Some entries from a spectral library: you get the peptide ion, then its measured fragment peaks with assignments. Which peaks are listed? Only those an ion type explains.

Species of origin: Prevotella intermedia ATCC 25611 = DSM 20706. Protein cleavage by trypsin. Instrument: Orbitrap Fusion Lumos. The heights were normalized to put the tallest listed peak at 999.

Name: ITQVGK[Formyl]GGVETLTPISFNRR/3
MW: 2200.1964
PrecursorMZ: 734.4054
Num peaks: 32
175.119 29 y1
187.144 56 a2
197.128 58 b2-H2O
200.139 49 internal QV-CO
212.103 19 internal TQ-H2O
214.119 19 internal GK[Formyl]
215.139 46 b2
228.134 28 internal QV
230.113 93 internal TQ
285.156 28 internal QVG
325.187 173 b3-H2O
329.181 23 internal TQV
343.198 70 b3
602.843 55 y10++
667.365 49 y11++
716.896 21 y12++
745.409 106 y13++
765.411 18 y14-NH3++
773.920 436 y14++
851.964 157 y15++
871.966 27 y16-NH3++
872.472 86 y7-NH3
880.476 999 y16++
889.502 24 y7
921.502 26 y17-NH3++
930.010 495 y17++
973.521 20 y8-NH3
985.036 23 y18-H2O++
985.530 95 y18-NH3++
994.039 178 y18++
1036.059 21 y19-NH3++
1044.563 80 y19++
Chance of being right: 0.90